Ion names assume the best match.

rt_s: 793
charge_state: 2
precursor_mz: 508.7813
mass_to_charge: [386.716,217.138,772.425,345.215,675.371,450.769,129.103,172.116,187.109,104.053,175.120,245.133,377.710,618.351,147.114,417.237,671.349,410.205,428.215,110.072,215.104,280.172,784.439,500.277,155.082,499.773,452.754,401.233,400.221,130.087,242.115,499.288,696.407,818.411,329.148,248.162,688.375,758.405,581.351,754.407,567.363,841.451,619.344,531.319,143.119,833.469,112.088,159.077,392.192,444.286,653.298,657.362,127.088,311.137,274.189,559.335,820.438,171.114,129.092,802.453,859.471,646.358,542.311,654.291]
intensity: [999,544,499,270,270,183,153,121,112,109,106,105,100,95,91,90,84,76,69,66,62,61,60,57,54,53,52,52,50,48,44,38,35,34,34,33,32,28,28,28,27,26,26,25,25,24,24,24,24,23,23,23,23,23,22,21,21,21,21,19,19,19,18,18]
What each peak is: {"immonium M": 104.053, "int PG-CO": 127.088, "y1-H2O": 129.103, "y1-NH3": 130.087, "y1": 147.114, "int PG": 155.082, "int SV": 187.109, "a2": 217.138, "int PGS": 242.115, "b2": 245.133, "y2": 248.162, "int PGSS": 329.148, "y3": 345.215, "y8-H2O²⁺": 377.710, "y8²⁺": 386.716, "int PGSSV": 428.215, "y4": 444.286, "precursor-H2O²⁺": 499.773, "precursor-H2O²⁺+i": 500.277, "y5": 531.319, "y6": 618.351, "y7-H2O": 657.362, "y7": 675.371, "y8-H2O": 754.407, "y8": 772.425}
Sequence: MLPGSSVPTK
Reliability: firm, 99%
PTMs: none | Calculated monoisotopic mass: 1015.5372 Da | Precursor error: +10.6 ppm | Cleavages seen: 8 of 9 | Order not fixed by the main ion series: M1-L2

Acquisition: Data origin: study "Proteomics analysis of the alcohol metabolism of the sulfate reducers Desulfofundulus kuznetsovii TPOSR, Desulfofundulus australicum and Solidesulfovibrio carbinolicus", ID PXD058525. Mid-exponential cells pelleted, sonicated, reduced (DTT), urea-denatured, acrylamide-alkylated, protein aggregation capture on magnetic beads, on-bead trypsin digestion, C8 cleanup; label-free nLC-MS/MS on Orbitrap Exploris 480. Sample conditions: material: cells; genotype: wild type; treatment: electron donor: ethanol; dose: 20 mM; medium: sulfate basal medium with cobalt and vitamin B12; time: mid-exponential phase. Enzymatic digestion was performed using trypsin. Tandem mass spectra were obtained on Orbitrap Exploris 480 by means of HCD fragmentation.